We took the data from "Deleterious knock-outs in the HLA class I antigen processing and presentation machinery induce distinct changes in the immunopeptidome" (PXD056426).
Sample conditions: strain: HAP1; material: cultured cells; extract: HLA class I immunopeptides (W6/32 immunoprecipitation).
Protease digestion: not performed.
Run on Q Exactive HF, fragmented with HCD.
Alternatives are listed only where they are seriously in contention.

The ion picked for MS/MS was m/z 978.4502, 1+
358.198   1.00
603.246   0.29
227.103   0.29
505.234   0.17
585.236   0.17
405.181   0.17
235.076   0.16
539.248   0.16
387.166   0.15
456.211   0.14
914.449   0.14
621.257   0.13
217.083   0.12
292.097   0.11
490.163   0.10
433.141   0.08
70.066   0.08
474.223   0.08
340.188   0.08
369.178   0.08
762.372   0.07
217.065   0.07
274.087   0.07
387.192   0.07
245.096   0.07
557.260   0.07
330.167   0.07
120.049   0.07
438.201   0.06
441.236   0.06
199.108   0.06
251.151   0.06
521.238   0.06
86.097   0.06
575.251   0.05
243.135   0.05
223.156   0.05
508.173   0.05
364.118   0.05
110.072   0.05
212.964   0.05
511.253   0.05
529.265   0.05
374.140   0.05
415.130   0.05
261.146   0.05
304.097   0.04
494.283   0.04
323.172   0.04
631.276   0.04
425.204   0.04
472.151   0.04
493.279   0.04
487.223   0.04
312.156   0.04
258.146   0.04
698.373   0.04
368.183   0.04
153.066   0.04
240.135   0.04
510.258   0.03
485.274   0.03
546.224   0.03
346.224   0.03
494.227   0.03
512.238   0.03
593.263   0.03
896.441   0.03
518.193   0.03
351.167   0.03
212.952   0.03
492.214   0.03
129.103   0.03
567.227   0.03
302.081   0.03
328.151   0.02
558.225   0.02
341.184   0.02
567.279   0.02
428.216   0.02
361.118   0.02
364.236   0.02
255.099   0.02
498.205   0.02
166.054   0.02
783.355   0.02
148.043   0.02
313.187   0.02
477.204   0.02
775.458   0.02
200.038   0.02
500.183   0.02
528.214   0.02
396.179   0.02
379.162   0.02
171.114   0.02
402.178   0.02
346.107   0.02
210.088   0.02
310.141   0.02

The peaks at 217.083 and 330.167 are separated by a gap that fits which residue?
The match is leucine or isoleucine (L/I): gap 113.084, residue mass 113.084.

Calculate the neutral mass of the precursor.
977.443 Da. Working: subtract the proton mass 1.00728 from the m/z, then multiply by 1.

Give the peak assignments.
immonium P (70.066); immonium L/I (86.097); b2 (217.083); int(LGS-H2O) (240.135); y2-H2O (243.135); int(LGS) (258.146); y2 (261.146); int(GSM[Oxidation]-H2O) (274.087); int(GSM[Oxidation]) (292.097); b3 (330.167); y3-H2O (340.188); y3 (358.198); b4-H2O (369.178); int(M[Oxidation]PE) (374.140); b4 (387.192); int(LGSM[Oxidation]) (405.181); y4-CH4SO (441.236); b5-H2O (456.211); b5 (474.223); y4-H2O (487.223); y4 (505.234); b6-CH4SO (557.260); a6 (593.263); b6-H2O (603.246); b6 (621.257); y6-H2O (631.276); y7-CH4SO (698.373); y7 (762.372); b8-CH4SO (783.355); prec-CH4SO (914.449)

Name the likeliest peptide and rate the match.
SELGSM[Oxidation]PEL [99%]

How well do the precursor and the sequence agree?
Calculated m/z 978.4448 implies an error of +5.5 ppm.

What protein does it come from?
Leucine--tRNA ligase, cytoplasmic (LARS1, Q9P2J5), residues 974 to 982.